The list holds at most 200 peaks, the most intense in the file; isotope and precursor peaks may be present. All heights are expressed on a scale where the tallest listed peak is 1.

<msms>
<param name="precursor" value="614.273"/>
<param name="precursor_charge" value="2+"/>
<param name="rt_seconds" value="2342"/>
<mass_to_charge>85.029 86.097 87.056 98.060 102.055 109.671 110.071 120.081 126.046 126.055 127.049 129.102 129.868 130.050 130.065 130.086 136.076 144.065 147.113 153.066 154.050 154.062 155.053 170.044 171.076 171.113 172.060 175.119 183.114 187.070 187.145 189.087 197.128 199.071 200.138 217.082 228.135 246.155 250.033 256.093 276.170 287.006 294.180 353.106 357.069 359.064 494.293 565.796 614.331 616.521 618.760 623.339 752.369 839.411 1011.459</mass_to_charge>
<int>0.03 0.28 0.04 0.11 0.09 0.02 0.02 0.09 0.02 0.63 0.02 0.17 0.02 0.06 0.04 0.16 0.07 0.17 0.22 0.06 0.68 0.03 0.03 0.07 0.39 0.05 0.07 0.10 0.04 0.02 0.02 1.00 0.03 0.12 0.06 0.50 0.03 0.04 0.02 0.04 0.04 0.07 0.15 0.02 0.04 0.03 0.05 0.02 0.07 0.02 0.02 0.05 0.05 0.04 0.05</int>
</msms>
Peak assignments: 86.097 is Imm-L/I, 102.055 is Imm-E, 120.081 is Imm-F, 129.102 is y1-H2O, 130.086 is y1-NH3, 147.113 is y1, 187.070 is internal EG, 189.087 is a2, 199.071 is b2-H2O, 217.082 is b2, 256.093 is b3-H2O, 276.170 is y2-H2O, 294.180 is y2, 494.293 is y4, 623.339 is y5, 839.411 is y7, 1011.459 is y9
Match: SEGDSEESLFK
Estimated probability: 99%
Modified residues: none | Molecular formula: C51H78N12O23 | Calculated monoisotopic mass: 1226.5303 Da | Matched intensity: 48% | Bond coverage: 6 of 10 | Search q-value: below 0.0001 | From protein: Membrane transport family protein (BG04_5097, A0A0B6AF99) | Protein positions: 158-168 | Taxon: Priestia megaterium | Residues whose order the peaks leave open: S1-E2, G3-D4, S5-E6, S8-L9

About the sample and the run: The sample was taken from Priestia megaterium NBRC 15308 = ATCC 14581. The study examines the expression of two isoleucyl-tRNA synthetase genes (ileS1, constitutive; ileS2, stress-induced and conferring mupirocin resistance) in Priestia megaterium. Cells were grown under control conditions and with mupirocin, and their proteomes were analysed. Sample conditions: strain: NBRC 15308 (ATCC 14581). Digest: trypsin. The instrument used was Q Exactive.